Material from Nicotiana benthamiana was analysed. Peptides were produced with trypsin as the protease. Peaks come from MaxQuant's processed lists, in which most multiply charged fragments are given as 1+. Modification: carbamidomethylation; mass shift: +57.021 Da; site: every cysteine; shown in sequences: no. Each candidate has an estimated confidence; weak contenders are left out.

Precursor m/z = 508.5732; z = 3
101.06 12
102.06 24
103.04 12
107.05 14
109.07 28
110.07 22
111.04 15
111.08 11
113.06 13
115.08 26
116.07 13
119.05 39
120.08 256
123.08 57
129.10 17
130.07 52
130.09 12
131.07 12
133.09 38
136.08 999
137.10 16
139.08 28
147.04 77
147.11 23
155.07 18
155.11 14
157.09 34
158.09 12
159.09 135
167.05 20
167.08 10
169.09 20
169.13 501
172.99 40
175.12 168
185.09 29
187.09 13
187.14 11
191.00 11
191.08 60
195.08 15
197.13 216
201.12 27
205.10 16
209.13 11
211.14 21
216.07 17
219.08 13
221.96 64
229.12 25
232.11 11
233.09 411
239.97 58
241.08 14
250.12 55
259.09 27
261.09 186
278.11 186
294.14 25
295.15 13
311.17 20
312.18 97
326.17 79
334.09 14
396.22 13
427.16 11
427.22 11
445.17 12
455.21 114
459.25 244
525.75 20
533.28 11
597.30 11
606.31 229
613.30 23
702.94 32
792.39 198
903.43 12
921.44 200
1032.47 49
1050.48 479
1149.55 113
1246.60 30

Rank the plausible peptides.
  YNPVEEWFFHR [99%]

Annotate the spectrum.
102.06 immonium E
110.07 immonium H
120.08 immonium F
136.08 immonium Y
158.09 y1-NH3
159.09 immonium W
169.13 internal-PV-CO
175.12 y1
197.13 internal-PV
201.12 internal-VE-CO
229.12 internal-VE
241.08 internal-EE-H2O
250.12 a2
259.09 internal-EE
261.09 b2-NH3
278.11 b2
295.15 y2-NH3
311.17 internal-NPV
312.18 y2
326.17 internal-PVE
427.16 internal-EEW-H2O
445.17 internal-EEW
455.21 internal-PVEE
459.25 y3
525.75 y7++
606.31 y4
792.39 y5
903.43 y6-H2O
921.44 y6
1032.47 y7-H2O
1050.48 y7
1149.55 y8
1246.60 y9

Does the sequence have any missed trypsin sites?
The peptide contains none.

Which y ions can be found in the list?
y1, y2, y3, y4, y5, y6, y7, y8 and y9.

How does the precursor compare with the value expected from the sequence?
m/z calculated: 508.5737. Resulting error: -1.0 ppm.